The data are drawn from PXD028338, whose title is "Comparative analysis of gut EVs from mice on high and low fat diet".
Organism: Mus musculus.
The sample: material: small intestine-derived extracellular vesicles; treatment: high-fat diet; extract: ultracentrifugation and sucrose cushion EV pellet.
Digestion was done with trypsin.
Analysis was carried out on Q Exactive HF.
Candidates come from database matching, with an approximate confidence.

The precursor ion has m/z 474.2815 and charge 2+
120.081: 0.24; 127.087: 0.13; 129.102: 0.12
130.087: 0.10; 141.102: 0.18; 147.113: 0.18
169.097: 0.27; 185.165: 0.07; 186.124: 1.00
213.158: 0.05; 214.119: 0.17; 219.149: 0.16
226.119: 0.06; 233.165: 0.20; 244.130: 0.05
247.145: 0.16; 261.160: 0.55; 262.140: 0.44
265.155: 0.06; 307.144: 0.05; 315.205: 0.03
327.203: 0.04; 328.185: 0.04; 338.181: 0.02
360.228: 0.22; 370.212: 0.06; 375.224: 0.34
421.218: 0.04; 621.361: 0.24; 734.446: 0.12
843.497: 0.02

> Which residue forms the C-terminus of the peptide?
Lysine, K.

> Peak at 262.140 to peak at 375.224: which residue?
The gap amounts to 113.084; the matching residue is leucine or isoleucine (L/I) at residue mass 113.084.

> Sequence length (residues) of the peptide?
Length: 8 residues.

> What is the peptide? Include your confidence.
* NVIFVIDK (confidence 0.99)

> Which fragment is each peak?
m/z 120.081: immonium F
m/z 129.102: y1-H2O
m/z 130.087: y1-NH3
m/z 147.113: y1
m/z 185.165: internal VI-CO
m/z 186.124: a2
m/z 213.158: internal VI
m/z 214.119: b2
m/z 219.149: internal FV-CO
m/z 233.165: internal IF-CO
m/z 244.130: y2-H2O
m/z 247.145: internal FV
m/z 261.160: internal IF
m/z 262.140: y2
m/z 327.203: b3
m/z 328.185: internal VID
m/z 360.228: internal VIF
m/z 375.224: y3
m/z 621.361: y5
m/z 734.446: y6

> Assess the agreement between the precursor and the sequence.
From the calculated m/z, 474.2817, an error of -0.3 ppm follows.